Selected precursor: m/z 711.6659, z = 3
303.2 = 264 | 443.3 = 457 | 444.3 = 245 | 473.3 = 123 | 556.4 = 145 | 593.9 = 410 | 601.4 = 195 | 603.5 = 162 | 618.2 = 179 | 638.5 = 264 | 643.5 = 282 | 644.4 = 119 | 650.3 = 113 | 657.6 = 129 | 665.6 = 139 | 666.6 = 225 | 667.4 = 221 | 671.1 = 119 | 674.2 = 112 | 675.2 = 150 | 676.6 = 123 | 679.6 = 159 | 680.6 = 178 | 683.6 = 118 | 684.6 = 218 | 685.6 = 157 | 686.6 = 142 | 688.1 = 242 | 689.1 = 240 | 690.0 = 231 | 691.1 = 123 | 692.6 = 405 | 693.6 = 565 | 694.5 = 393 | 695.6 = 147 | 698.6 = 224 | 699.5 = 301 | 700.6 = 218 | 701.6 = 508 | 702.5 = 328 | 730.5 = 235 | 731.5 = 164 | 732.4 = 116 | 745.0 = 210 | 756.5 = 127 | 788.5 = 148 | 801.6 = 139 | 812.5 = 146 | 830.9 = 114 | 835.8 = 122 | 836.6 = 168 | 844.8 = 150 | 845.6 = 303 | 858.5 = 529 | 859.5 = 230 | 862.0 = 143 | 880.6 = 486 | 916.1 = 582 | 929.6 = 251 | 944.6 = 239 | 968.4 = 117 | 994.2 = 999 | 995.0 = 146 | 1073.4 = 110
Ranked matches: {"VSDAASN[Deamidated]DNESLAGAEQVAGVK": "tentative", "VSDAASNDN[Deamidated]ESLAGAEQVAGVK": "tentative"}
Same sequence; the site is what is uncertain.
Peak annotations, assuming the first: 303.2 is y3 +GVK | 473.3 is y5 +VA | 601.4 is y6 +Q | 730.5 is y7 +E | 801.6 is y8 +A | 858.5 is y9 +G | 929.6 is y10 +A | 845.6 is y17++ | 638.5 is b13++ | 830.9 is b17++ | 880.6 is b18++ +V | 916.1 is b19++ +A | 944.6 is b20++ +G | 994.2 is b21++ +V | 1073.4 is b11-H2O | 593.9 is b12-H2O++ | 693.6 is b15-H2O++ | 859.5 is y9 isotope

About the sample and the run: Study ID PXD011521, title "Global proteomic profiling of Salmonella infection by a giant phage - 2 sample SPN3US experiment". Peptides were produced with trypsin as the protease. Measurements were performed with LTQ Orbitrap Velos as the instrument. Fragment m/z values are accurate only to about 0.5.